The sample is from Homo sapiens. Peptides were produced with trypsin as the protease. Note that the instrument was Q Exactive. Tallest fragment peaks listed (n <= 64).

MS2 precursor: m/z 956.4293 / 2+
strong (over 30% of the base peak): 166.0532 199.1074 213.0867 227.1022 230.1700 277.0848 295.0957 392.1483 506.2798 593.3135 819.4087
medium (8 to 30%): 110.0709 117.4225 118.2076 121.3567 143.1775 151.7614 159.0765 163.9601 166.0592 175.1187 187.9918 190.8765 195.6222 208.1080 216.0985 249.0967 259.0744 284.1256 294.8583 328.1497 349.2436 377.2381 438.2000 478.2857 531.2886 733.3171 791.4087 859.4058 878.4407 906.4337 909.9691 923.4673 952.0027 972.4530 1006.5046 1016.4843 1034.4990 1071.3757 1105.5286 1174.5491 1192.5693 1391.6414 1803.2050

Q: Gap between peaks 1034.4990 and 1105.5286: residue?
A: They sit 71.0296 apart, and that matches alanine (A) (residue mass 71.0371).

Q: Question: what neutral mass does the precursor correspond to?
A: 1910.844 Da, which is the difference m/z − 1.00728 multiplied by 2.

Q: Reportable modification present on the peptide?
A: Yes, the peptide carries a TMT 6/10/11-plex tag on the N-terminus and oxidation on M15.

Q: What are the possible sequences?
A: [+229.1629]-FESPESQASAEQPEM[+15.9949] [very strong]

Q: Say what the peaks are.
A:
y_3	392.1483
int PE	227.1022
tag ion	230.1700
b_2	506.2798
b_3	593.3135
y_1	166.0532
y_2-H2O	277.0848
y_2	295.0957
int PE-CO	199.1074
b_5	819.4087
b_8	1105.5286
b_7	1034.4990
b_1	377.2381
a_1	349.2436
b_7-H2O	1016.4843
b_9-H2O	1174.5491
a_2	478.2857
b_6	906.4337
a_6	878.4407
a_5	791.4087
b_9	1192.5693
y_3-CH4SO	328.1497
a_7	1006.5046
int SQ	216.0985
int AS	159.0765

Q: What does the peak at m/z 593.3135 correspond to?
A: m/z 593.3135 is labelled b_3, which refers to the first 3 residues (FES), charge 1+.

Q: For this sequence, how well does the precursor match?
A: Since the calculated m/z is 956.4276, the error works out to +1.8 ppm.

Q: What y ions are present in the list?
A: y1, y2 and y3.

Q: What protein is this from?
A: Vacuolar protein sorting-associated protein 26A (VPS26A, O75436), residues 313 to 327.